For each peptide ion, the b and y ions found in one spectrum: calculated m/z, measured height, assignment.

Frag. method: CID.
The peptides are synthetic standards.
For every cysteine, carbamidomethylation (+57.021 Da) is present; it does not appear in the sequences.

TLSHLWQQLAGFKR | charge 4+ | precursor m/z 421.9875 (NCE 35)
152.111  1 <y2^2+>; 169.773  1 <y4^3+>; 175.119  1 <y1>
193.452  1 <y5^3+>; 215.139  4 <b2>; 220.119  1 <b4^2+>
231.147  1 <y6^3+>; 254.156  1 <y4^2+>; 273.833  1 <y7^3+>
276.661  1 <b5^2+>; 289.674  1 <y5^2+>; 302.171  1 <b3>
303.214  1 <y2>; 316.519  1 <y8^3+>; 346.216  1 <y6^2+>
369.700  1 <b6^2+>; 378.545  1 <y9^3+>; 410.245  3 <y7^2+>
416.240  1 <y10^3+>; 433.730  1 <b7^2+>; 439.230  1 <b4>
450.282  1 <y3>; 461.926  2 <y11^3+>; 474.275  5 <y8^2+>
490.937  100 <y12^3+>; 497.759  1 <b8^2+>; 504.277  1 <b13^3+>
507.304  2 <y4>; 528.632  12 <y13^3+>; 552.314  1 <b5>
554.301  1 <b9^2+>; 567.314  4 <y9^2+>; 578.341  2 <y5>
618.330  1 <b11^2+>; 623.856  3 <y10^2+>; 691.425  1 <y6>
692.386  1 <y11^2+>; 735.902  1 <y12^2+>; 738.393  1 <b6>
819.484  1 <y7>; 866.452  1 <b7>; 947.542  1 <y8>
994.510  1 <b8>

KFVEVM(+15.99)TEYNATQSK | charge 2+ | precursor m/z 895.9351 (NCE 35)
276.171  8 <b2>; 362.203  12 <y3>; 375.239  16 <b3>
406.201  1 <y7^2+>; 426.220  1 <b7^2+>; 463.251  28 <y4>
504.282  21 <b4>; 521.246  1 <y9^2+>; 534.288  21 <y5>
572.273  1 <b9^2+>; 594.764  2 <y10^2+>; 603.350  57 <b5>
644.298  4 <y11^2+>; 648.331  41 <y6>; 715.337  6 <b12^2+>
750.385  25 <b6>; 758.353  6 <y13^2+>; 779.366  4 <b13^2+>
811.394  85 <y7>; 822.882  28 <b14^2+>; 851.433  15 <b7>
940.437  46 <y8>; 980.476  37 <b8>; 1041.485  98 <y9>
1143.539  28 <b9>; 1188.520  100 <y10>; 1257.582  20 <b10>
1287.589  68 <y11>; 1328.619  30 <b11>; 1416.631  53 <y12>
1429.667  21 <b12>; 1515.700  38 <y13>; 1557.725  22 <b13>
1644.757  9 <b14>; 1662.768  16 <y14>

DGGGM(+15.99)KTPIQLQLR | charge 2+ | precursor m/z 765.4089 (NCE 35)
230.077  1 <b3>; 287.099  1 <b4>; 288.203  1 <y2>
332.142  1 <b7^2+>; 380.668  1 <b8^2+>; 416.262  7 <y3>
434.134  6 <b5>; 434.274  6 <y7^2+>; 437.210  1 <b9^2+>
529.346  7 <y4>; 557.782  1 <b11^2+>; 562.229  8 <b6>
622.363  3 <y10^2+>; 650.874  3 <y11^2+>; 657.404  10 <y5>
663.277  24 <b7>; 678.353  1 <b13^2+>; 679.385  7 <y12^2+>
707.895  82 <y13^2+>; 770.488  1 <y6>; 867.541  100 <y7>
873.413  3 <b9>; 968.589  46 <y8>; 1001.472  3 <b10>
1096.684  12 <y9>; 1114.556  3 <b11>; 1242.615  1 <b12>
1243.719  1 <y10>; 1300.741  1 <y11>; 1355.699  2 <b13>
1357.762  1 <y12>

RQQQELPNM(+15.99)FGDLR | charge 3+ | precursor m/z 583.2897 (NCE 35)
175.119  1 <y1>; 202.119  1 <y3^2+>; 207.116  1 <b3^2+>
271.146  2 <b4^2+>; 285.167  3 <b2>; 288.203  17 <y2>
304.164  1 <y5^2+>; 335.667  13 <b5^2+>; 392.209  31 <b6^2+>
403.230  2 <y3>; 413.226  6 <b3>; 440.735  4 <b7^2+>
460.251  10 <y4>; 483.229  100 <y8^2+>; 497.757  6 <b8^2+>
539.771  18 <y9^2+>; 541.284  10 <b4>; 604.292  3 <y10^2+>
607.320  16 <y5>; 644.809  14 <b10^2+>; 668.322  2 <y11^2+>
670.327  38 <b5>; 673.320  3 <b11^2+>; 730.833  16 <b12^2+>
754.355  5 <y6>; 783.411  80 <b6>; 787.375  6 <b13^2+>
796.380  1 <y13^2+>; 868.398  5 <y7>; 880.464  1 <b7>
965.451  57 <y8>; 994.506  1 <b8>; 1078.535  2 <y9>
1141.542  1 <b9>; 1207.578  1 <y10>; 1288.610  1 <b10>

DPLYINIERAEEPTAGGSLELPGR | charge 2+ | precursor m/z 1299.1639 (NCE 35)
442.277  20 <y4>; 489.234  1 <b4>; 571.320  3 <y5>
577.812  1 <y12^2+>; 602.318  2 <b5>; 642.333  1 <y13^2+>
684.404  3 <y6>; 716.361  1 <b6>; 722.359  1 <b12^2+>
742.373  1 <y15^2+>; 771.436  3 <y7>; 820.424  40 <y16^2+>
821.410  4 <b14^2+>; 828.457  5 <y8>; 829.445  4 <b7>
885.439  10 <b16^2+>; 885.479  10 <y9>; 941.487  6 <y18^2+>
956.516  7 <y10>; 957.466  5 <b18^2+>; 958.488  3 <b8>
998.508  6 <y19^2+>; 1014.008  1 <b19^2+>; 1055.050  3 <y20^2+>
1057.564  3 <y11>; 1078.529  1 <b20^2+>; 1114.589  4 <b9>
1135.071  1 <b21^2+>; 1136.582  22 <y21^2+>; 1154.616  100 <y12>
1183.597  1 <b22^2+>; 1185.626  3 <b10>; 1212.108  3 <b23^2+>
1241.651  6 <y23^2+>; 1283.659  19 <y13>; 1314.669  15 <b11>
1412.702  7 <y14>; 1443.711  33 <b12>; 1483.739  16 <y15>
1540.764  1 <b13>; 1639.840  8 <y16>; 1641.812  3 <b14>
1712.849  3 <b15>; 1768.882  1 <y17>; 1769.870  2 <b16>
1826.892  1 <b17>; 1881.966  1 <y18>; 1913.924  1 <b18>
1996.009  1 <y19>

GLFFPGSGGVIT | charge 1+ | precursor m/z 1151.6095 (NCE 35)
332.218  1 <y3>; 389.239  1 <y4>; 446.261  1 <y5>
465.250  1 <b4>; 533.293  1 <y6>; 562.302  1 <b5>
590.314  1 <y7>; 619.324  1 <b6>; 687.367  100 <y8>
706.356  4 <b7>; 763.377  4 <b8>; 820.399  5 <b9>
834.436  33 <y9>; 919.467  47 <b10>; 981.504  7 <y10>
1032.551  59 <b11>; 1094.588  1 <y11>

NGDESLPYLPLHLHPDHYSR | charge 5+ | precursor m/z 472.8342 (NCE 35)
131.579  1 <y2^2+>; 172.072  2 <b2>; 175.119  2 <y1>
188.096  1 <y4^3+>; 213.111  1 <y3^2+>; 226.438  1 <y5^3+>
262.151  1 <y2>; 281.640  3 <y4^2+>; 287.099  4 <b3>
304.475  1 <y7^3+>; 339.154  11 <y5^2+>; 342.170  1 <y8^3+>
387.680  6 <y6^2+>; 387.856  6 <y9^3+>; 416.141  5 <b4>
425.214  2 <y3>; 425.551  2 <y10^3+>; 456.210  5 <y7^2+>
457.902  69 <y11^3+>; 495.597  36 <y12^3+>; 503.173  100 <b5>
512.752  2 <y8^2+>; 529.604  2 <b14^3+>; 549.951  80 <y13^3+>
562.273  6 <y4>; 581.281  38 <y9^2+>; 600.297  12 <b16^3+>
616.257  82 <b6>; 619.997  6 <y15^3+>; 637.823  2 <y10^2+>
645.983  1 <b17^3+>; 649.008  4 <y16^3+>; 668.830  1 <b12^2+>
677.300  1 <y5>; 686.349  20 <y11^2+>; 692.022  1 <y17^3+>
700.338  1 <b18^3+>; 713.310  4 <b7>; 729.348  1 <b19^3+>
730.364  1 <y18^3+>; 742.891  7 <y12^2+>; 749.371  1 <y19^3+>
774.353  1 <y6>; 824.423  1 <y13^2+>; 842.428  1 <b15^2+>
872.950  1 <y14^2+>; 876.373  4 <b8>; 911.412  1 <y7>
989.457  1 <b9>; 1024.496  1 <y8>

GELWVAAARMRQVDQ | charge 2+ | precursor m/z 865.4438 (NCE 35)
262.103  1 <y2>; 300.155  1 <b3>; 361.172  1 <y3>
486.235  1 <b4>; 489.230  1 <y4>; 502.259  1 <y8^2+>
537.777  1 <y9^2+>; 543.282  1 <b10^2+>; 573.296  1 <y10^2+>
585.303  1 <b5>; 621.332  2 <b11^2+>; 622.830  1 <y11^2+>
645.331  1 <y5>; 656.340  1 <b6>; 685.362  1 <b12^2+>
715.870  1 <y12^2+>; 727.377  1 <b7>; 734.896  3 <b13^2+>
772.412  11 <y13^2+>; 776.372  1 <y6>; 792.409  100 <b14^2+>
798.414  1 <b8>; 836.933  1 <y14^2+>; 932.473  1 <y7>
954.516  1 <b9>; 1003.510  1 <y8>; 1074.547  1 <y9>
1085.556  1 <b10>; 1145.584  1 <y10>; 1241.657  1 <b11>
1244.653  1 <y11>; 1369.716  1 <b12>; 1430.732  1 <y12>
1468.784  1 <b13>; 1583.811  1 <b14>

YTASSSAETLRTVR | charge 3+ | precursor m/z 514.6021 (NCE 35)
175.119  1 <y1>; 188.121  1 <y3^2+>; 265.118  10 <b2>
266.172  1 <y4^2+>; 274.187  1 <y2>; 322.714  1 <y5^2+>
336.155  1 <b3>; 373.238  1 <y6^2+>; 375.235  1 <y3>
423.187  1 <b4>; 437.759  1 <y7^2+>; 473.277  1 <y8^2+>
510.219  1 <b5>; 516.793  1 <y9^2+>; 531.336  1 <y4>
560.309  8 <y10^2+>; 584.286  1 <b11^2+>; 597.251  1 <b6>
603.826  12 <y11^2+>; 634.810  1 <b12^2+>; 639.344  100 <y12^2+>
644.420  1 <y5>; 668.289  1 <b7>; 684.344  1 <b13^2+>
689.868  11 <y13^2+>; 745.468  1 <y6>; 797.331  1 <b8>
874.510  1 <y7>; 898.379  1 <b9>; 945.548  1 <y8>
1032.580  1 <y9>; 1119.612  1 <y10>; 1167.564  1 <b11>

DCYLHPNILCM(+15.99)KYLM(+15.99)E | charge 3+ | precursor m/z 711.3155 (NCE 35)
276.065  9 <b2>; 295.096  12 <y2>; 345.139  1 <b5^2+>
350.173  1 <y5^2+>; 408.180  5 <y3>; 423.690  2 <y6^2+>
439.128  7 <b3>; 450.687  2 <b7^2+>; 503.706  11 <y7^2+>
507.229  26 <b8^2+>; 552.212  7 <b4>; 560.248  17 <y8^2+>
563.771  23 <b9^2+>; 571.243  5 <y4>; 616.790  2 <y9^2+>
643.786  16 <b10^2+>; 673.811  2 <y10^2+>; 689.271  16 <b5>
699.338  11 <y5>; 717.304  3 <b11^2+>; 722.338  9 <y11^2+>
781.352  9 <b12^2+>; 786.324  1 <b6>; 790.867  16 <y12^2+>
846.374  19 <y6>; 847.409  32 <y13^2+>; 862.883  25 <b13^2+>
900.367  5 <b7>; 919.425  80 <b14^2+>; 928.941  100 <y14^2+>
992.943  91 <b15^2+>; 1006.404  47 <y7>; 1013.451  28 <b8>
1119.488  6 <y8>; 1126.535  14 <b9>; 1232.572  1 <y9>
1286.566  2 <b10>; 1433.601  2 <b11>; 1443.668  1 <y11>

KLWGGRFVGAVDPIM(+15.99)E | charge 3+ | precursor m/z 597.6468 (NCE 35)
242.186  1 <b2>; 243.147  1 <b4^2+>; 295.096  26 <y2>
408.180  1 <y3>; 423.243  1 <b7^2+>; 428.266  1 <b3>
472.777  2 <b8^2+>; 485.287  1 <b4>; 501.288  1 <b9^2+>
505.233  4 <y4>; 536.806  1 <b10^2+>; 542.309  1 <b5>
586.340  6 <b11^2+>; 620.260  2 <y5>; 625.316  1 <y11^2+>
643.854  12 <b12^2+>; 653.827  1 <y12^2+>; 692.380  4 <b13^2+>
698.410  1 <b6>; 719.328  1 <y6>; 748.922  100 <b14^2+>
775.377  1 <y14^2+>; 790.365  1 <y7>; 822.440  80 <b15^2+>
831.919  1 <y15^2+>; 845.478  1 <b7>; 847.387  1 <y8>
944.547  1 <b8>; 946.455  1 <y9>; 1001.568  1 <b9>
1072.605  1 <b10>; 1093.523  1 <y10>; 1171.673  1 <b11>
1286.700  1 <b12>; 1383.753  1 <b13>